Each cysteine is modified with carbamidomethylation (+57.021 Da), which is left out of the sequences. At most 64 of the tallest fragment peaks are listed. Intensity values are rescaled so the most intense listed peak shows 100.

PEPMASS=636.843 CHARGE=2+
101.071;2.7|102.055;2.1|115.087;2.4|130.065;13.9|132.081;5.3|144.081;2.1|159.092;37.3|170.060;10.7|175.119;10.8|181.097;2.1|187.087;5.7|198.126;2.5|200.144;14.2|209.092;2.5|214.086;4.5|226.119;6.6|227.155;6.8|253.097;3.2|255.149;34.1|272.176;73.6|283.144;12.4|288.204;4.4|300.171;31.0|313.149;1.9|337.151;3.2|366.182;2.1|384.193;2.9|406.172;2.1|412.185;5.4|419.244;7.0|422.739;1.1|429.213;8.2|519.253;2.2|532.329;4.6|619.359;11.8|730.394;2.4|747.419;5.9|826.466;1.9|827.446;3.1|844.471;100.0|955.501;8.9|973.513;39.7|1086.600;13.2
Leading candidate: WLEPQSLMLR
Assignment confidence: 99%
Theoretical neutral mass: 1271.6696 Da
Bonds covered: 9 of 9
Measured neutral mass: 1271.671 Da
Residues whose order the peaks leave open: none
Peak labels: 101.071 (immonium Q) | 102.055 (immonium E) | 159.092 (immonium W) | 175.119 (y1) | 226.119 (int. PQ) | 272.176 (a2) | 288.204 (y2) | 300.171 (b2) | 313.149 (int. PQS) | 419.244 (y3) | 422.739 (y7²⁺) | 429.213 (b3) | 532.329 (y4) | 619.359 (y5) | 730.394 (y6-NH3) | 747.419 (y6) | 826.466 (y7-H2O) | 827.446 (y7-NH3) | 844.471 (y7) | 955.501 (y8-H2O) | 973.513 (y8) | 1086.600 (y9)

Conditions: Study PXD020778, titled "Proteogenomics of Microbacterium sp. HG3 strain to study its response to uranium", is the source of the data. The sample was taken from Microbacterium sp. Experimental condition: strain: HG3. Digested with trypsin. Note that the instrument was Q Exactive HF.